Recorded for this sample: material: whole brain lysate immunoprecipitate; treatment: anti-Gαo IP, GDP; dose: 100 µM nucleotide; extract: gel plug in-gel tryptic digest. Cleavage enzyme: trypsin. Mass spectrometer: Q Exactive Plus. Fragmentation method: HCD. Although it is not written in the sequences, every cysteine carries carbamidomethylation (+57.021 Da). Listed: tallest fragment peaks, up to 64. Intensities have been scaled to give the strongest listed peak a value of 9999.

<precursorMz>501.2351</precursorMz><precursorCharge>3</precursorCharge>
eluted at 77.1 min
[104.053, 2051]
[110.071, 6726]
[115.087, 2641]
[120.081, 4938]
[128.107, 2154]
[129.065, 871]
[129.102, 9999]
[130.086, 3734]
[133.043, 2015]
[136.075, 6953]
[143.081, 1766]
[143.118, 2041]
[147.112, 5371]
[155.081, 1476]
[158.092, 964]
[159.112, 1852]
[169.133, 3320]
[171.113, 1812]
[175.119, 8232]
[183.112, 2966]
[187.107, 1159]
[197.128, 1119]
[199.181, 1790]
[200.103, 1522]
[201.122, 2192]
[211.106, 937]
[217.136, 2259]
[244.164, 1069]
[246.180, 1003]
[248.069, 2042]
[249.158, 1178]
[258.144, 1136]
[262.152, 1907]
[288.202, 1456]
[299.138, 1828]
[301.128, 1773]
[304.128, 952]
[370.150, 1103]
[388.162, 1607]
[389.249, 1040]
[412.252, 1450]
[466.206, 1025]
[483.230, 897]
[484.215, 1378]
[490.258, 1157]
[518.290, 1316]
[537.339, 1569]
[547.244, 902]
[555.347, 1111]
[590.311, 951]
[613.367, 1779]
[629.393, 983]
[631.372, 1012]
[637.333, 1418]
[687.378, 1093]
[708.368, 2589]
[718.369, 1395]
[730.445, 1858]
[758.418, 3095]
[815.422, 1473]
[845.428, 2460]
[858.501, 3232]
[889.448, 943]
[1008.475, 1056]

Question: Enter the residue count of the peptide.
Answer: 13 residues.

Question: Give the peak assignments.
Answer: 147.11: y1; 490.26: y5; 637.33: y6; 708.37: y7; 845.43: y8; 1008.48: y9; 187.11: b2; 129.10: y1-H2O; 130.09: y1-NH3; 258.14: y2-NH3; 159.11: a2; 110.07: imm. H; 120.08: imm. F; 133.04: imm. C(cam); 136.08: imm. Y

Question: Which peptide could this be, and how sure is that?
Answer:
  VSCFYHAFSGAQK, probability 0.99